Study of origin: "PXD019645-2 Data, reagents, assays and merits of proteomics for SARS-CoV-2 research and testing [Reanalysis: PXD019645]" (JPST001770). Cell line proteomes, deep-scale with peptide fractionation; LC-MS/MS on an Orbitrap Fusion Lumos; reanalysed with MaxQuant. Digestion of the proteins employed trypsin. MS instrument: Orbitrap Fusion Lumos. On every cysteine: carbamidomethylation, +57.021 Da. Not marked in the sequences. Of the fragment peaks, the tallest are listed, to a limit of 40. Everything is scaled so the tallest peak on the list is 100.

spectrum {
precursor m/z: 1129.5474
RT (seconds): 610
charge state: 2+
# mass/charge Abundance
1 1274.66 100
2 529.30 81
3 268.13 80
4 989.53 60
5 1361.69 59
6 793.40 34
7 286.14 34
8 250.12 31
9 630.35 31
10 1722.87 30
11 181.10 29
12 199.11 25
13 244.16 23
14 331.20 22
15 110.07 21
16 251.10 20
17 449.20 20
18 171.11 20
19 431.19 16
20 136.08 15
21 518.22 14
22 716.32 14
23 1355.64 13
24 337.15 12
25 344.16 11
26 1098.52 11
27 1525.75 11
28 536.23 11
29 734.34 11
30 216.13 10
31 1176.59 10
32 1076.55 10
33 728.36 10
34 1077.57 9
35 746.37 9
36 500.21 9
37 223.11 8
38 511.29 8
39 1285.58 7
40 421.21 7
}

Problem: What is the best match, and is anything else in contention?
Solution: YSPTSPTYSPTSPVYTPTSPK
Certainty: almost certain, 99%
Next best: none

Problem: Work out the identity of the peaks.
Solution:
136.08	Imm-Y
171.11	int. PT-CO
181.10	int. PT-H2O
199.11	int. PT
223.11	a2
244.16	y2
251.10	b2
268.13	int. SPT-H2O
286.14	int. SPT
331.20	y3
421.21	a4
431.19	b4-H2O
449.20	b4
511.29	y5-H2O
518.22	b5-H2O
529.30	y5
536.23	b5
630.35	y6
716.32	b7-H2O
734.34	b7
793.40	y7
989.53	y9
1076.55	y10
1274.66	y12
1361.69	y13
1722.87	y16

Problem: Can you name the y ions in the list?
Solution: y2, y3, y5, y6, y7, y9, y10, y12, y13 and y16.

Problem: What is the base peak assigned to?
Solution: The peak at m/z 1274.66 is the ion y12, which here means the last 12 residues (PTSPVYTPTSPK), charge 1+.

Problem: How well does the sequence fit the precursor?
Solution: The mass error is +0.5 ppm, as the calculated m/z is 1129.5468.